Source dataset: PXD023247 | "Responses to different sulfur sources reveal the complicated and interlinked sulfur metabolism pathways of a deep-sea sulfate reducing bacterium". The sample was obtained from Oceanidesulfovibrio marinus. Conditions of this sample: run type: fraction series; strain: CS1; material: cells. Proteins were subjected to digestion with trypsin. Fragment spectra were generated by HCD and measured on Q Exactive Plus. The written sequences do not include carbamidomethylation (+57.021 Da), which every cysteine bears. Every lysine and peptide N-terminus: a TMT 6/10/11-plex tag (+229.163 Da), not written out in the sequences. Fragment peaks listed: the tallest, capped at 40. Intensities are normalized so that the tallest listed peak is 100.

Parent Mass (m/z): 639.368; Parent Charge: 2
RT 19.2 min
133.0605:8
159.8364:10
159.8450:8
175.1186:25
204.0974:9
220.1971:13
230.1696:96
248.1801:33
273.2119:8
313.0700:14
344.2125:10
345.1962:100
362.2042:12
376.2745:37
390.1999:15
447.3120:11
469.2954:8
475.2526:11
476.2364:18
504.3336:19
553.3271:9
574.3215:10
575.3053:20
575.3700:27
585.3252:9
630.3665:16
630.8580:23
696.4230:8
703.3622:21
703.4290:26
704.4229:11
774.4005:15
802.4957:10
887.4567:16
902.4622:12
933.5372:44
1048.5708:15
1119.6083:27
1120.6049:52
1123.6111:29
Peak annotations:
- 345.20: b1
- 230.17: cleaved tag
- 933.54: y6
- 376.27: y1
- 575.37: y3
- 703.43: y4
- 630.86: precursor-NH3++
- 703.36: b4
- 575.31: b3
- 504.33: y2
- 476.24: b2
- 630.37: precursor-H2O++
- 774.40: b5
- 902.46: b6
- 802.50: y5
Leading candidate: N(+0.98)MVQAQK (99%)
Modifications: deamidation on N1
Elemental formula: C49[13C]8H98N12[15N]2O16S
Calculated monoisotopic mass: 1276.7215 Da
Backbone bonds with an ion: 6 of 6
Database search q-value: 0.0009
Protein match: Adenylate kinase (adk, A0A6P1ZIH6)
Organism: Oceanidesulfovibrio marinus
Neutral mass: 1276.721 Da
Residues whose order the peaks leave open: none